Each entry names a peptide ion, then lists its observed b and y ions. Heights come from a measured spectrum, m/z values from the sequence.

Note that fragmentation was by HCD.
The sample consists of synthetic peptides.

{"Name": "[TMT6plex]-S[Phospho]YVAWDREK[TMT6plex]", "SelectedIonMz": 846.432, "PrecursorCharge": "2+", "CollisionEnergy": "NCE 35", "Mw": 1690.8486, "Mz": [1295.695, 1132.631, 1033.563, 962.526, 776.446, 661.419, 648.351, 517.285, 505.318, 397.169, 376.276], "abundance": [14, 14, 23, 17, 33, 100, 24, 12, 23, 10, 85], "assignment": ["y(8)", "y(7)", "y(6)", "y(5)", "y(4)", "y(3)", "y(8)²⁺", "y(6)²⁺", "y(2)", "b(1)", "y(1)"]}

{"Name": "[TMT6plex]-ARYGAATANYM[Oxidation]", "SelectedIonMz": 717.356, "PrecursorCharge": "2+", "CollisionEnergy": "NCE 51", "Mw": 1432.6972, "Mz": [1105.595, 991.552, 920.515, 819.467, 748.430, 677.393, 620.372, 553.301, 496.280, 460.761, 457.308, 410.237, 374.719, 329.117, 301.207, 166.053], "abundance": [7, 3, 18, 16, 26, 13, 3, 5, 5, 26, 25, 23, 16, 13, 46, 100], "assignment": ["b(9)", "b(8)", "b(7)", "b(6)", "b(5)", "b(4)", "b(3)", "b(9)²⁺", "b(8)²⁺", "b(7)²⁺", "b(2)", "b(6)²⁺", "b(5)²⁺", "y(2)", "b(1)", "y(1)"]}

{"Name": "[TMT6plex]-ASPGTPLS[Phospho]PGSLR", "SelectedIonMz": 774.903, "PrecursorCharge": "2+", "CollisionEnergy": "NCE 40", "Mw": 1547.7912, "Mz": [853.498, 740.414, 643.361, 542.314, 529.309, 388.239, 375.235, 301.207, 288.203, 175.119], "abundance": [5, 4, 62, 24, 100, 97, 6, 99, 14, 82], "assignment": ["b(7)", "b(6)", "b(5)", "b(4)", "y(5)", "b(2)", "y(3)", "b(1)", "y(2)", "y(1)"]}

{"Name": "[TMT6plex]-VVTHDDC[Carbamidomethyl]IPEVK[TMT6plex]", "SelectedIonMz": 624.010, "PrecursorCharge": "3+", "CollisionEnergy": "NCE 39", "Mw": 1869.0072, "Mz": [1056.498, 896.468, 814.524, 781.441, 701.440, 666.414, 604.387, 529.355, 528.753, 475.344, 448.737, 428.307, 391.224, 376.276, 351.223, 333.710, 329.239], "abundance": [3, 7, 2, 3, 72, 6, 17, 31, 24, 32, 100, 15, 37, 30, 9, 15, 10], "assignment": ["b(7)", "b(6)", "y(5)", "b(5)", "y(4)", "b(4)", "y(3)", "b(3)", "b(7)²⁺", "y(2)", "b(6)²⁺", "b(2)", "b(5)²⁺", "y(1)", "y(4)²⁺", "b(4)²⁺", "b(1)"]}

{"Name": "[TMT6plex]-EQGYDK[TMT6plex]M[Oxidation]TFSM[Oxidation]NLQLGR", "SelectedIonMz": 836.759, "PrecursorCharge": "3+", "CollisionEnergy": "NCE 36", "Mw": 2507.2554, "Mz": [1182.594, 1167.579, 1082.526, 1081.546, 961.955, 934.477, 904.934, 901.461, 847.445, 843.947, 831.416, 822.383, 787.900, 714.366, 707.356, 700.410, 663.842, 590.324, 586.367, 544.293, 487.271, 473.283, 359.213, 345.224, 232.140, 175.119], "abundance": [5, 2, 11, 19, 6, 5, 2, 1, 4, 6, 12, 100, 10, 7, 11, 16, 9, 31, 7, 11, 21, 10, 38, 10, 12, 26], "assignment": ["y(10)", "b(16)²⁺", "b(14)²⁺", "y(9)", "b(12)²⁺", "y(8)", "b(11)²⁺", "y(13)²⁺", "y(7)", "y(12)²⁺", "b(10)²⁺", "b(5)", "b(9)²⁺", "b(8)²⁺", "b(4)", "y(6)", "b(7)²⁺", "b(6)²⁺", "y(5)", "b(3)", "b(2)", "y(4)", "b(1)", "y(3)", "y(2)", "y(1)"]}

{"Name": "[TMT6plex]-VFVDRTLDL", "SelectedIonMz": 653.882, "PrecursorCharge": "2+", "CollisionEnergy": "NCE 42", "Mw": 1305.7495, "Mz": [978.525, 947.551, 831.457, 732.389, 690.402, 617.362, 588.335, 575.375, 530.821, 476.307, 474.279, 461.261, 423.755, 360.213, 329.239, 247.129, 132.102], "abundance": [22, 4, 7, 6, 58, 47, 56, 51, 13, 79, 15, 2, 43, 1, 100, 21, 15], "assignment": ["y(8)", "b(6)", "y(7)", "y(6)", "b(4)", "y(5)", "b(8)²⁺", "b(3)", "b(7)²⁺", "b(2)", "b(6)²⁺", "y(4)", "b(5)²⁺", "y(3)", "b(1)", "y(2)", "y(1)"]}

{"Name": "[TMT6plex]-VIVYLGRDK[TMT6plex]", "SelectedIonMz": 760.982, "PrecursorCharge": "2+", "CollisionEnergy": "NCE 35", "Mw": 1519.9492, "Mz": [1192.725, 1145.688, 1079.641, 980.573, 817.539, 704.454, 573.348, 541.391, 491.303, 442.323, 376.276, 329.239], "abundance": [35, 18, 18, 18, 12, 18, 12, 24, 12, 29, 100, 59], "assignment": ["y(8)", "b(8)", "y(7)", "y(6)", "b(5)", "b(4)", "b(8)²⁺", "b(3)", "y(2)", "b(2)", "y(1)", "b(1)"]}

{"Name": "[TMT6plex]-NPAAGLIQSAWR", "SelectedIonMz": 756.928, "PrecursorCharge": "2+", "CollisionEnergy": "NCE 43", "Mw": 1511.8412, "Mz": [1169.643, 1081.620, 1072.590, 1001.553, 994.588, 930.516, 873.494, 866.530, 760.410, 753.446, 647.326, 640.362, 583.340, 519.267, 512.303, 441.266, 432.235, 361.198, 344.213, 175.119], "abundance": [46, 2, 9, 19, 5, 12, 5, 12, 9, 41, 9, 44, 13, 10, 18, 11, 9, 12, 100, 57], "assignment": ["y(11)", "b(9)", "y(10)", "y(9)", "b(8)", "y(8)", "y(7)", "b(7)", "y(6)", "b(6)", "y(5)", "b(5)", "b(4)", "y(4)", "b(3)", "b(2)", "y(3)", "y(2)", "b(1)", "y(1)"]}

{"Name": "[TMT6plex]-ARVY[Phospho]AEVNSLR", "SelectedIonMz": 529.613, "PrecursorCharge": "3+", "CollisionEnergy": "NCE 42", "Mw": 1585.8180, "Mz": [1212.598, 1130.524, 1098.555, 1031.456, 999.486, 870.444, 788.426, 717.389, 650.318, 643.816, 606.802, 588.346, 549.781, 500.247, 489.278, 457.308, 435.725, 400.207, 375.235, 301.207, 288.203, 278.692, 229.158, 175.119], "abundance": [1, 5, 4, 6, 13, 2, 16, 19, 7, 2, 53, 38, 37, 97, 45, 4, 15, 15, 19, 8, 11, 7, 41, 100], "assignment": ["b(8)", "y(9)", "b(7)", "y(8)", "b(6)", "b(5)", "y(7)", "y(6)", "b(9)²⁺", "y(10)²⁺", "b(8)²⁺", "y(5)", "b(7)²⁺", "b(6)²⁺", "y(4)", "b(2)", "b(5)²⁺", "b(4)²⁺", "y(3)", "b(1)", "y(2)", "b(3)²⁺", "b(2)²⁺", "y(1)"]}

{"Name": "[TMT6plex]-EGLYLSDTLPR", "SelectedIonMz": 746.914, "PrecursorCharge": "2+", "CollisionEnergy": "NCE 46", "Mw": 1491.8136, "Mz": [1134.615, 1108.572, 1077.594, 1007.525, 964.510, 892.498, 805.466, 801.446, 692.382, 688.362, 601.330, 529.318, 486.303, 416.234, 385.256, 359.213, 272.172, 175.119], "abundance": [7, 2, 1, 37, 4, 7, 23, 5, 96, 6, 5, 100, 90, 61, 13, 44, 67, 67], "assignment": ["y(10)", "b(8)", "y(9)", "b(7)", "y(8)", "b(6)", "b(5)", "y(7)", "b(4)", "y(6)", "y(5)", "b(3)", "y(4)", "b(2)", "y(3)", "b(1)", "y(2)", "y(1)"]}

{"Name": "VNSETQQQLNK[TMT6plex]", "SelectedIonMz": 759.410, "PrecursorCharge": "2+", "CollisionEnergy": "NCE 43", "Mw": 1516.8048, "Mz": [987.578, 859.520, 731.461, 603.403, 490.319, 376.276, 301.151, 214.119], "abundance": [8, 20, 37, 68, 100, 68, 12, 34], "assignment": ["y(6)", "y(5)", "y(4)", "y(3)", "y(2)", "y(1)", "b(3)", "b(2)"]}

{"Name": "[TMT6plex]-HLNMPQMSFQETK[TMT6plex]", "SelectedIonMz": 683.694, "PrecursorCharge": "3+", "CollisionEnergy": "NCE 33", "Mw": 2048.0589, "Mz": [1168.580, 1099.566, 1081.548, 968.525, 950.508, 881.493, 734.425, 725.397, 662.842, 606.366, 594.356, 584.794, 541.278, 480.313, 477.323, 475.758, 441.250, 411.728, 376.276, 367.716, 367.229, 363.202, 297.682, 239.165], "abundance": [4, 8, 9, 25, 24, 24, 56, 100, 4, 75, 45, 10, 15, 15, 68, 80, 2, 24, 58, 3, 15, 28, 42, 5], "assignment": ["b(8)", "y(7)", "b(7)", "y(6)", "b(6)", "y(5)", "y(4)", "b(4)", "y(9)²⁺", "y(3)", "b(3)", "b(8)²⁺", "b(7)²⁺", "b(2)", "y(2)", "b(6)²⁺", "y(5)²⁺", "b(5)²⁺", "y(1)", "y(4)²⁺", "b(1)", "b(4)²⁺", "b(3)²⁺", "y(2)²⁺"]}

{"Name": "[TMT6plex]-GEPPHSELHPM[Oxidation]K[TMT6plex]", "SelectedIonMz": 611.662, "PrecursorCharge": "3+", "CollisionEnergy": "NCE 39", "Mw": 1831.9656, "Mz": [1213.616, 1076.557, 963.473, 834.431, 747.399, 709.377, 620.364, 612.324, 607.312, 538.782, 523.311, 513.287, 482.240, 417.719, 416.234, 379.215, 376.276, 374.203, 310.686], "abundance": [9, 17, 16, 9, 13, 13, 59, 100, 17, 44, 7, 26, 84, 30, 53, 9, 41, 37, 21], "assignment": ["b(9)", "b(8)", "b(7)", "b(6)", "b(5)", "y(10)²⁺", "y(3)", "y(8)²⁺", "b(9)²⁺", "b(8)²⁺", "y(2)", "b(3)", "b(7)²⁺", "b(6)²⁺", "b(2)", "y(4)²⁺", "y(1)", "b(5)²⁺", "y(3)²⁺"]}